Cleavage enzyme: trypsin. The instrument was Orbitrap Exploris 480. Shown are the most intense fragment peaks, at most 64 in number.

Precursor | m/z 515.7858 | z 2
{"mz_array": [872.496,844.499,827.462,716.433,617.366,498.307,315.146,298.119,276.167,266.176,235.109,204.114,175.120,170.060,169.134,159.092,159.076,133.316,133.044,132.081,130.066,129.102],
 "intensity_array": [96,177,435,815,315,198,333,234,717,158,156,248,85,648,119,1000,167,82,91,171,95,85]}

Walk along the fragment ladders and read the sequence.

For the precursor at m/z 515.7858 in charge state 2+, the neutral mass is 1029.557 Da.

y fragments, read from the C-terminus, starting with one water and one proton (19.018):
y1 175.120: +156.102 = R
y2 276.167: +101.047 = T
y ion 617.366: +341.199 = an unassigned stretch
y ion 716.433: +99.067 = V
y ion 844.499: +128.066 = Q
From the last y ion to the whole peptide (MH+): 186.07 = W

Combined: WQV[341.199 Da]TR. These steps give only the mass of each gap.

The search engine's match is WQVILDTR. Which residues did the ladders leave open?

341.199 Da is ILD, whose residues add up to 341.195.
The peptide's calculated mass is 1029.561 Da.

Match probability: 99%
Ions assigned: 159.09 = imm W; 175.12 = y(1); 276.17 = y(2); 298.12 = b(2)-NH3; 315.15 = b(2); 617.37 = y(5); 716.43 = y(6); 827.46 = y(7)-NH3; 844.50 = y(7)